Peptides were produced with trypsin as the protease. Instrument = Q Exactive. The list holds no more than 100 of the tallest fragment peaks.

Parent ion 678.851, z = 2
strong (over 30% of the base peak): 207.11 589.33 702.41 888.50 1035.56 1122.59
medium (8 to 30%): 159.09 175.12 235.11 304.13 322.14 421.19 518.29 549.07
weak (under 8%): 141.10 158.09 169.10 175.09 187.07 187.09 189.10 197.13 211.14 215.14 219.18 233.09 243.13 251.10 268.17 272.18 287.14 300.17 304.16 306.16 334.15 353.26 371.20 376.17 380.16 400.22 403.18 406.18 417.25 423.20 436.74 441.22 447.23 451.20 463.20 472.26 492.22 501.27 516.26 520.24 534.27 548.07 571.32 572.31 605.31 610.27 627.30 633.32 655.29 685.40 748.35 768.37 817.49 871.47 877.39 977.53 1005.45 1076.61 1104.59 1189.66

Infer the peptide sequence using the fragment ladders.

Precursor at m/z 678.851 and 2+, hence neutral mass 1355.687 Da.

From the C-terminus, the y series, with water plus one proton (19.018) as its origin:
y1 175.12: +156.10 = R
y2 304.16: +129.04 = E
y3 417.25: +113.09 = L/I
y4 518.29: +101.04 = T
y5 589.33: +71.04 = A
y6 702.41: +113.08 = L/I
y7 888.50: +186.09 = W
y8 1035.56: +147.06 = F
y9 1122.59: +87.03 = S
Taking the last y ion from MH+ leaves 234.10 = a mass that would fit A + Y, or F + S, or H + P

b ions, from the N-terminus, starting at a proton (1.007):
b2 235.11: +234.10 = a mass that would fit A + Y, or F + S, or H + P
b3 322.14: +87.03 = S
b5 655.29: +333.15 = a mass that would fit F + W
b6 768.37: +113.08 = L/I

Sequence with mass gaps: [234.10 Da]SFWLATLER. I and L are not distinguished.

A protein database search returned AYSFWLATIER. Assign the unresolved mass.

234.10 Da is AY, whose residues add up to 234.100.
Calculated mass 1355.687 Da; observed 1355.687 Da.

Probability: 0.99
Peaks accounted for:
- 175.12: y1
- 304.16: y2
- 417.25: y3
- 518.29: y4
- 589.33: y5
- 702.41: y6
- 888.50: y7
- 1035.56: y8
- 1122.59: y9
- 235.11: b2
- 322.14: b3
- 655.29: b5
- 768.37: b6
- 158.09: y1-NH3
- 287.14: y2-NH3
- 400.22: y3-NH3
- 501.27: y4-NH3
- 571.32: y5-H2O
- 572.31: y5-NH3
- 871.47: y7-NH3
- 1104.59: y9-H2O
- 304.13: b3-H2O
- 451.20: b4-H2O
- 207.11: a2
- 627.30: a5
- 197.13: TI-H2O internal
- 215.14: TI internal
- 233.09: YS-H2O internal
- 243.13: IE internal
- 251.10: YS internal
- 272.18: WL-CO internal
- 300.17: WL internal
- 306.16: FW-CO internal
- 334.15: FW internal
- 371.20: WLA internal
- 403.18: SFW-H2O internal
- 421.19: SFW internal
- 472.26: WLAT internal
- 534.27: SFWL internal
- 159.09: immonium W